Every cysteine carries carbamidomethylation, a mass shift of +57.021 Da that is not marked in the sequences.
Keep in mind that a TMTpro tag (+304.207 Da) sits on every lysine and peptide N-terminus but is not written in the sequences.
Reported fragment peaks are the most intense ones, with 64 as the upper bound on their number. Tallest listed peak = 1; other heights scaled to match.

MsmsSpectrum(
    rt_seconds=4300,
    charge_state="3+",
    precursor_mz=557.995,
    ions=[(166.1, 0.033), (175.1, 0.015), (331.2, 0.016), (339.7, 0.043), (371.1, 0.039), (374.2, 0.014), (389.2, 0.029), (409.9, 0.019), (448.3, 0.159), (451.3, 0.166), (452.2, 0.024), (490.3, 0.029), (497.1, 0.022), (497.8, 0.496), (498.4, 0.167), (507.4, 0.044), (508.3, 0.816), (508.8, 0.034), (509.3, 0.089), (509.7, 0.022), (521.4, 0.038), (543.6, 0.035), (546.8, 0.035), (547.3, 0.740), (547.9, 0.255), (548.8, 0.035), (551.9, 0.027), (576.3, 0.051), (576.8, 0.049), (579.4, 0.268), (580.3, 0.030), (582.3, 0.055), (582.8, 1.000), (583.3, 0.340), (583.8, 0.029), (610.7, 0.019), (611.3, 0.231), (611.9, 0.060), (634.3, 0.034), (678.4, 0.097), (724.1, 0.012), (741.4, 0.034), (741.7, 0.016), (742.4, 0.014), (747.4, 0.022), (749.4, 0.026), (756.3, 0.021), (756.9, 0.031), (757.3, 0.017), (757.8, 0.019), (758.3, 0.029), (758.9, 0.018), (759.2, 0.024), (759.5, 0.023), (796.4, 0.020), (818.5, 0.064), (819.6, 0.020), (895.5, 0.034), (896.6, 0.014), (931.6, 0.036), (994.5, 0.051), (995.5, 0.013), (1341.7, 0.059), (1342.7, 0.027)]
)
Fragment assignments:
- 175.1: y1
- 331.2: y2
- 371.1: y6^2
- 521.4: b2
- 576.3: y10^2
- 634.3: b3
- 741.4: y6
- 747.4: b4
- 749.4: b11^2
- 818.5: b5
- 819.6: b5+i
- 931.6: b6
- 1341.7: b10
- 1342.7: b10+i
Best hit: TDLLALPTPDRR 90%
Modified residues: only the fixed ones
Chemical formula: C67[13C]7H127N19[15N]2O22
Protein's organism: Streptomyces formicae
Measured neutral mass: 1670.963 Da

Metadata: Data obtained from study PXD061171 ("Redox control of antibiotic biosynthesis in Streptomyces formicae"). In terms of species, the sample is from Streptomyces formicae. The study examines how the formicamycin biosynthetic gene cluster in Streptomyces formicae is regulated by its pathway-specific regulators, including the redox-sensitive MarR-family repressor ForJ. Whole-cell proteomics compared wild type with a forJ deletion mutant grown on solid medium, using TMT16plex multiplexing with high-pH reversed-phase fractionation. The sample: material: whole-cell biomass; medium: SFM agar; time: 5 days growth. Cleaved with trypsin. Instrument used: Orbitrap Eclipse. Fragmentation used: CID. MS2 resolution: low (0.5 m/z tolerance).